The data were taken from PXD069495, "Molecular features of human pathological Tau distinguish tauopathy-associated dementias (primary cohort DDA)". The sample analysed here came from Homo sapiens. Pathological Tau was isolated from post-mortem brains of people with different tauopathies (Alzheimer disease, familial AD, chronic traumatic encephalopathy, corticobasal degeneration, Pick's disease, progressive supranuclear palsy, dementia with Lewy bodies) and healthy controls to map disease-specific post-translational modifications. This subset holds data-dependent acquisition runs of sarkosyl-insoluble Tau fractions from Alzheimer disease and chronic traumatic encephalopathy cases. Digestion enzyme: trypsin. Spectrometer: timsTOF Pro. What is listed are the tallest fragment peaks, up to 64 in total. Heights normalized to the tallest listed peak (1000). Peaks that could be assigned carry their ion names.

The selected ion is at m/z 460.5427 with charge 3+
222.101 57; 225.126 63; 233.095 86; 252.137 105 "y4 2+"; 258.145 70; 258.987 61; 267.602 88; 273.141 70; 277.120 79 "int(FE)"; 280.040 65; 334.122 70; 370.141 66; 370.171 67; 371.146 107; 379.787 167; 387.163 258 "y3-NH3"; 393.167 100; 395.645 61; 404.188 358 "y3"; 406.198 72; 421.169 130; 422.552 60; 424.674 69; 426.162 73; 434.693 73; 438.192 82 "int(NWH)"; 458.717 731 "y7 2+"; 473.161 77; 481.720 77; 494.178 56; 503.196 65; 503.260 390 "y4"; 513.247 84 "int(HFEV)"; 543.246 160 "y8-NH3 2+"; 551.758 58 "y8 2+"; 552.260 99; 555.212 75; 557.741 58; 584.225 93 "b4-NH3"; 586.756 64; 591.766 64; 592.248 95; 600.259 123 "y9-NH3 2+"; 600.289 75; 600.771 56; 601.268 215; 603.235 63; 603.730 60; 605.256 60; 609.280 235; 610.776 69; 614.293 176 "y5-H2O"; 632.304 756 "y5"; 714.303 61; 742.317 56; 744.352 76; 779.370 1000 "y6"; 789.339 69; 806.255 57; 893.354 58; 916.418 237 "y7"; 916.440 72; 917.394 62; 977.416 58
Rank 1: YNWHFEVNDR
ID confidence: secure
Alternative assignments: none
Chemical formula: C63H82N18O18
Monoisotopic mass: 1378.6054 Da
Mass error: +0.6 ppm
Bond coverage: 6 of 9
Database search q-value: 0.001
Protein: Major vault protein (MVP, Q14764)
Residues: 543-552
Neutral mass: 1378.606 Da
Cleavage: one end was not made by the enzyme
Residues the ladder does not order: Y1-N2, N8-R10